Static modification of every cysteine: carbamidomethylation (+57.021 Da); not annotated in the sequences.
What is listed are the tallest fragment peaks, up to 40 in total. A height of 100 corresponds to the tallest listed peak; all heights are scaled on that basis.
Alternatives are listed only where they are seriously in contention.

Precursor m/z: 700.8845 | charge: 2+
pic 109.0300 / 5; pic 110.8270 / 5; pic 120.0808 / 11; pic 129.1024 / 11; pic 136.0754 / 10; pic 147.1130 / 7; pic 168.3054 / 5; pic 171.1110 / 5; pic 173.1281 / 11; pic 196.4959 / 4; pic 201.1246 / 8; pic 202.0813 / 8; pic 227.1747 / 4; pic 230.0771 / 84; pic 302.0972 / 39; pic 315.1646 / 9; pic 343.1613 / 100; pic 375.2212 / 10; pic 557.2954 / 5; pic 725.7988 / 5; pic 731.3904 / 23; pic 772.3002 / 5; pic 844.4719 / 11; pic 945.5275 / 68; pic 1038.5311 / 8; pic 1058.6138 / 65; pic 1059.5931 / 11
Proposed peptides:
1. NDIITIDQLDLK: 99%
PTMs: none
Calculated monoisotopic mass: 1399.7559 Da
Mass error: -1.0 ppm
Share of listed intensity explained: 76%
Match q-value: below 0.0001
From protein: Hemolysin (BSQ49_00920, A0A3Q8CS11)
Species: Liquorilactobacillus hordei
Observed mass: 1399.754 Da
Residues whose order the peaks leave open: N1-D2, D7-L9, D10-L11
Peak labels:
m/z 129.1024: y1-H2O
m/z 147.1130: y1
m/z 202.0813: a2
m/z 227.1747: int(II)
m/z 230.0771: b2
m/z 315.1646: a3
m/z 343.1613: b3
m/z 375.2212: y3
m/z 557.2954: b5
m/z 731.3904: y6
m/z 844.4719: y7
m/z 945.5275: y8
m/z 1058.6138: y9

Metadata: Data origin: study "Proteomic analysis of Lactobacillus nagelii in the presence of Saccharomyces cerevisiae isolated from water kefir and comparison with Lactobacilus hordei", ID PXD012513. Sample details: organism: Liquorilactobacillus hordei; strain: TMW 1.1822; material: whole culture cells; treatment: none (single culture); time: 10 hour; medium: water kefir medium. Proteolysis was carried out with trypsin. Run on Q Exactive HF, fragmented with HCD.